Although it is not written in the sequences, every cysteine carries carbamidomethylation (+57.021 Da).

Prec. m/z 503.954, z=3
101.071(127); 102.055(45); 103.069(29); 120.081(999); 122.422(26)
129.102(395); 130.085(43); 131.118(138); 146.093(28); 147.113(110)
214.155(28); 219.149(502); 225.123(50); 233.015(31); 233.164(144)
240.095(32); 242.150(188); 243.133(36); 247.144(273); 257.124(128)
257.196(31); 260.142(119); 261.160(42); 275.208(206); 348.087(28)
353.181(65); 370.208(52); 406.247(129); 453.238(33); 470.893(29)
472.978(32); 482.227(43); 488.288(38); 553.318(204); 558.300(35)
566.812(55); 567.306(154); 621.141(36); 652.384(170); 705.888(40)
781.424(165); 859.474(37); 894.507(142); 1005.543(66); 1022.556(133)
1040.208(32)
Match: VFLQQLEVFMKK (very strong)
PTMs: none | Chemical formula: C72H116N16O17S | Matched intensity: 88% | Source protein: Betaine--homocysteine S-methyltransferase 1 (BHMT, Q93088) | Neutral mass: 1508.840 Da | Order not fixed by the main ion series: L3-Q4
What each peak is: 120.081 (imm(F)), 219.149 (a2), 129.102 (y1-H2O), 247.144 (b2), 275.208 (y2), 553.318 (y4), 242.150 (internal LQ), 652.384 (y5), 781.424 (y6), 567.306 (y9-NH3^2), 233.164 (internal FL-CO), 894.507 (y7), 1022.556 (y8), 406.247 (y3), 257.124 (internal QQ), 101.071 (imm(Q)), 260.142 (internal MK), 147.113 (y1), 1005.543 (y8-NH3), 566.812 (y9-H2O^2), 370.208 (internal LQQ), 225.123 (internal LE-H2O), 102.055 (imm(E)), 130.085 (y1-NH3), 261.160 (internal FL), 705.888 (y11^2), 488.288 (b4), 243.133 (internal LE), 257.196 (y2-H2O), 214.155 (internal LQ-CO)

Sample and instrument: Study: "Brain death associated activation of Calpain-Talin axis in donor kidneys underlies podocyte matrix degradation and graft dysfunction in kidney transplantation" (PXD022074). Derived from Homo sapiens. Protein cleavage by trypsin. Mass spectrometer used: Q Exactive HF.